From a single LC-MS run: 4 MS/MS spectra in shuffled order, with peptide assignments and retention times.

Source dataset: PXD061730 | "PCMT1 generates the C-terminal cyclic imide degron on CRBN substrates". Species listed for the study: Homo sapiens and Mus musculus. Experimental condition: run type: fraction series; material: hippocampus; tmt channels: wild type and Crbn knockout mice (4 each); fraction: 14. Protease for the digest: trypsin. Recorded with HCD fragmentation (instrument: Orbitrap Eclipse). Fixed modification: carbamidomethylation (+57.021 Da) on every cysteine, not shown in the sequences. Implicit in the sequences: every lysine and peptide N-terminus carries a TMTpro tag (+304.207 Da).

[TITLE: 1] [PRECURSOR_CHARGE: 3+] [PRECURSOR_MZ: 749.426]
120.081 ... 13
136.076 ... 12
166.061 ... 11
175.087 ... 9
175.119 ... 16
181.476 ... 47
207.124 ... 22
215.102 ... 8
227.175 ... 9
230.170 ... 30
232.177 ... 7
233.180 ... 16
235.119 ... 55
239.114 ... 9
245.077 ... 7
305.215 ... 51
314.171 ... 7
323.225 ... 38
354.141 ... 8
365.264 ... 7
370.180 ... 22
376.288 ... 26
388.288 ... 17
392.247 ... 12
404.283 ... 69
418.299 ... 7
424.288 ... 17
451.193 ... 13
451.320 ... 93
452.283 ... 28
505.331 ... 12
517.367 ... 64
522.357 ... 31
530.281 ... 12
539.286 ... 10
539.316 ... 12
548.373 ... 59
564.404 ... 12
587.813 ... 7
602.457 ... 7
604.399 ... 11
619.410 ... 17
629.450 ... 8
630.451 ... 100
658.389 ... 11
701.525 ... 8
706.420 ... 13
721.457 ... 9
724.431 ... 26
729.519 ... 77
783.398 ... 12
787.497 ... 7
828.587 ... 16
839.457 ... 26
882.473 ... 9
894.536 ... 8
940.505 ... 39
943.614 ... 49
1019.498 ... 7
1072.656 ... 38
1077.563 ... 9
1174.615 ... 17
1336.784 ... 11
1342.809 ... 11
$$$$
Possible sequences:
1. VLLVVDEPHTDW[Oxidation]AK: 90%
Explained peaks: 451.320 (y1), 522.357 (y2), 724.431 (y3), 839.457 (y4), 940.505 (y5), 1077.563 (y6), 539.286 (y6++), 1174.615 (y7), 587.813 (y7++), 404.283 (b1), 517.367 (b2), 630.451 (b3), 729.519 (b4), 828.587 (b5), 943.614 (b6), 1072.656 (b7), 505.331 (y2-NH3), 706.420 (y3-H2O), 530.281 (y6-H2O++), 376.288 (a1), 602.457 (a3), 701.525 (a4), 207.124 (internal-PH-CO), 215.102 (internal-VD), 227.175 (internal-LL), 235.119 (internal-PH), 239.114 (internal-HT), 245.077 (internal-DE), 314.171 (internal-VVD), 354.141 (internal-HTD), 451.193 (internal-PHTD), 305.215 (intact tag)
Recorded at 129.7 min

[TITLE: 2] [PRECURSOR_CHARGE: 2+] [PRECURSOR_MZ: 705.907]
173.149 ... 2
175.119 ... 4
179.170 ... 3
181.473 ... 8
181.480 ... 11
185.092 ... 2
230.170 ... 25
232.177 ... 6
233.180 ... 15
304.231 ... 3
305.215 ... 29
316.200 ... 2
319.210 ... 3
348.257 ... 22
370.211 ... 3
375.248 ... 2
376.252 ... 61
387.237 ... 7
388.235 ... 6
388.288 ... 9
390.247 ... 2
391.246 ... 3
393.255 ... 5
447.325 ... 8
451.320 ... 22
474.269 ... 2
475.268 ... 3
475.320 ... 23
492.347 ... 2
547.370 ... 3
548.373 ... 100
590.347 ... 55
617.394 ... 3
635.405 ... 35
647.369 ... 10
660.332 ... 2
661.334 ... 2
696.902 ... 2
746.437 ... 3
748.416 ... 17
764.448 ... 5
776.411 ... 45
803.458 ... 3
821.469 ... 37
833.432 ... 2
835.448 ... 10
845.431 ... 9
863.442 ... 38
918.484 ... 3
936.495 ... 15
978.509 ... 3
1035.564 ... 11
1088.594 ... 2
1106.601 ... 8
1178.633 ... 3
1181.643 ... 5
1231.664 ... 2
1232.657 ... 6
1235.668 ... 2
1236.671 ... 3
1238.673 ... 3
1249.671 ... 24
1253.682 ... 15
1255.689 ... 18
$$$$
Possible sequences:
1. AVN[Deamidated]GESPK: 99%
Explained peaks: 451.320 (y1), 548.373 (y2), 635.405 (y3), 764.448 (y4), 821.469 (y5), 936.495 (y6), 1035.564 (y7), 376.252 (b1), 475.320 (b2), 590.347 (b3), 647.369 (b4), 776.411 (b5), 863.442 (b6), 617.394 (y3-H2O), 746.437 (y4-H2O), 803.458 (y5-H2O), 918.484 (y6-H2O), 845.431 (b6-H2O), 348.257 (a1), 447.325 (a2), 748.416 (a5), 835.448 (a6), 696.902 (p-H2O++), 185.092 (internal-SP), 305.215 (intact tag)
Recorded at 63.7 min

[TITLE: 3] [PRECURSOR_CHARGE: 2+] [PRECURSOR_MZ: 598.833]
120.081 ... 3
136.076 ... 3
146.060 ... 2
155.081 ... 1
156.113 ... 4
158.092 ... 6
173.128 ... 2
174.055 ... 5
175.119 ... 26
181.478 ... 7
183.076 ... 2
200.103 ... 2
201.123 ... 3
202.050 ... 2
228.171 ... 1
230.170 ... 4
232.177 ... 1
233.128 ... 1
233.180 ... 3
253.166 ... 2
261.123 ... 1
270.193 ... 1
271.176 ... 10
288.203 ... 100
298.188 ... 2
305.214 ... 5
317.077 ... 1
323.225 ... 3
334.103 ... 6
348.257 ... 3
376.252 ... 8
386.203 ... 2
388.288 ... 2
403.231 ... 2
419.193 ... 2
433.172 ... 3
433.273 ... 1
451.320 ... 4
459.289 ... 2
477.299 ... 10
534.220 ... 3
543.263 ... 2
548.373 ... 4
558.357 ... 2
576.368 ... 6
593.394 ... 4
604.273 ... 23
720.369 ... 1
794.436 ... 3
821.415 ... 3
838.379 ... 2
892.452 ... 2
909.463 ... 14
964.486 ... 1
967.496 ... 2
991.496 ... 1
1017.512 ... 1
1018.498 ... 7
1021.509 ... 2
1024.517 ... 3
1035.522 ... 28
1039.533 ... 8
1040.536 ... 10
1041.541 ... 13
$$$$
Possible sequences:
1. ATVW[Dioxidation]DLR: 90%
Explained peaks: 175.119 (y1), 288.203 (y2), 403.231 (y3), 720.369 (y5), 821.415 (y6), 376.252 (b1), 477.299 (b2), 576.368 (b3), 794.436 (b4), 909.463 (b5), 158.092 (y1-NH3), 270.193 (y2-H2O), 271.176 (y2-NH3), 386.203 (y3-NH3), 604.273 (y4-NH3), 459.289 (b2-H2O), 558.357 (b3-H2O), 348.257 (a1), 548.373 (a3), 173.128 (internal-TV-CO), 201.123 (internal-TV), 334.103 (internal-W[Dioxidation]D), 419.193 (internal-TVW[Dioxidation]), 433.172 (internal-VW[Dioxidation]D), 534.220 (internal-TVW[Dioxidation]D), 305.214 (intact tag)
Recorded at 90.4 min

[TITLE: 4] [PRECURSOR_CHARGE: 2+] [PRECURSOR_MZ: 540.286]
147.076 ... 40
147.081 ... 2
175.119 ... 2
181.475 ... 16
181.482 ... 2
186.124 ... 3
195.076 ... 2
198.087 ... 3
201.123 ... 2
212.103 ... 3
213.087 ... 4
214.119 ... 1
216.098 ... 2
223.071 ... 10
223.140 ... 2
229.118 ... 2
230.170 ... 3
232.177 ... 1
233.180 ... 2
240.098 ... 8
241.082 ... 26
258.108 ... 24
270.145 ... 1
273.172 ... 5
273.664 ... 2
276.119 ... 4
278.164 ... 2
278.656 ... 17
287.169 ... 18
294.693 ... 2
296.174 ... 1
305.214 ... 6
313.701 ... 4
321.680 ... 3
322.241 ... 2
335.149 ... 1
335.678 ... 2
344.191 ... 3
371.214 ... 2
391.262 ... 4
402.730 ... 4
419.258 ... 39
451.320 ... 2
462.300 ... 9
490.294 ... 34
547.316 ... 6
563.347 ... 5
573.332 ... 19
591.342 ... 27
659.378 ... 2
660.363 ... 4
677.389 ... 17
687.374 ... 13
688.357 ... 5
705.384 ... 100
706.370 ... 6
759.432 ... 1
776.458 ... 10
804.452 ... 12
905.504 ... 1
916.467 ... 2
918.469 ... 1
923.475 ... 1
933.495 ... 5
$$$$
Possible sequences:
1. NATNVEQ: 99%
Explained peaks: 147.076 (y1), 276.119 (y2), 419.258 (b1), 490.294 (b2), 591.342 (b3), 705.384 (b4), 804.452 (b5), 933.495 (b6), 258.108 (y2-H2O), 573.332 (b3-H2O), 687.374 (b4-H2O), 688.357 (b4-NH3), 916.467 (b6-NH3), 391.262 (a1), 462.300 (a2), 563.347 (a3), 677.389 (a4), 776.458 (a5), 905.504 (a6), 186.124 (internal-NV-CO), 198.087 (internal-TN-H2O), 201.123 (internal-VE-CO), 214.119 (internal-NV), 216.098 (internal-TN), 229.118 (internal-VE), 305.214 (intact tag)
Recorded at 41.3 min